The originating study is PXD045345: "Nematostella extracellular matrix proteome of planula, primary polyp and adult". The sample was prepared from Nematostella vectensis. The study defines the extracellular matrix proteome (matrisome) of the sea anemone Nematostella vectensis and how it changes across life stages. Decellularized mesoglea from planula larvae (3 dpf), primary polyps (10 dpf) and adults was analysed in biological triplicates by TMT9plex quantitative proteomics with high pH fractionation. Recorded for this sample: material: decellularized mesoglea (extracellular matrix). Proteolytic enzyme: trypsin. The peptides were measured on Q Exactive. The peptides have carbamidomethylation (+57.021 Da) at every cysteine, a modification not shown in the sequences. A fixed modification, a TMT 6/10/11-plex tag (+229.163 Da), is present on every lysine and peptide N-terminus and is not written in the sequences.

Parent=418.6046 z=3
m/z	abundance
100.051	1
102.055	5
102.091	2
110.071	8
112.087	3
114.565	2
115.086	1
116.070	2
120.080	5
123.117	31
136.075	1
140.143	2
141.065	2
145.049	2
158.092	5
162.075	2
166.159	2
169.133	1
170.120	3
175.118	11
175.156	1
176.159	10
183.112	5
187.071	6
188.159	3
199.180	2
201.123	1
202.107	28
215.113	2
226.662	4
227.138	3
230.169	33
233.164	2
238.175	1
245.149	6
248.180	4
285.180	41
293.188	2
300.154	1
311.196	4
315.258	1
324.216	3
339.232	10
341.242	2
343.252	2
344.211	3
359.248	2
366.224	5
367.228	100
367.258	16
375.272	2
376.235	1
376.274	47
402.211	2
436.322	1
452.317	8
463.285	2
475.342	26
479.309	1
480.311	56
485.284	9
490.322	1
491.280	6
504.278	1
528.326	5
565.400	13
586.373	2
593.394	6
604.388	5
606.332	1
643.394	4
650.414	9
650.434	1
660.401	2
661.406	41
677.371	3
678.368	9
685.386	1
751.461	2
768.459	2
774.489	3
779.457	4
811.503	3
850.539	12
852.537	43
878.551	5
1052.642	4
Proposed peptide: HIIGEVK - confident
Mods: only the fixed ones
Formula: C52[13C]8H102N12[15N]2O14
Monoisotopic mass: 1252.7909 Da
Error: +0.9 ppm
Intensity explained: 53%
Bond coverage: 6 of 6
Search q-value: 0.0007
Source protein: Poly [ADP-ribose] polymerase (NEMVEDRAFT_v1g88877, A7RPC2)
Location: 461-467
Measured neutral mass: 1252.792 Da
Order not fixed by the main ion series: none
Peak assignments: 102.055 imm(E), 110.071 imm(H), 187.071 internal GE, 230.169 whole tag, 238.175 y2++, 300.154 internal IGE, 339.232 a1, 359.248 y1-NH3, 367.228 b1, 376.274 y1, 452.317 a2, 475.342 y2, 480.311 b2, 565.400 a3, 586.373 y3-H2O, 593.394 b3, 604.388 y3, 643.394 y4-H2O, 650.414 b4, 661.406 y4, 751.461 a5, 774.489 y5, 779.457 b5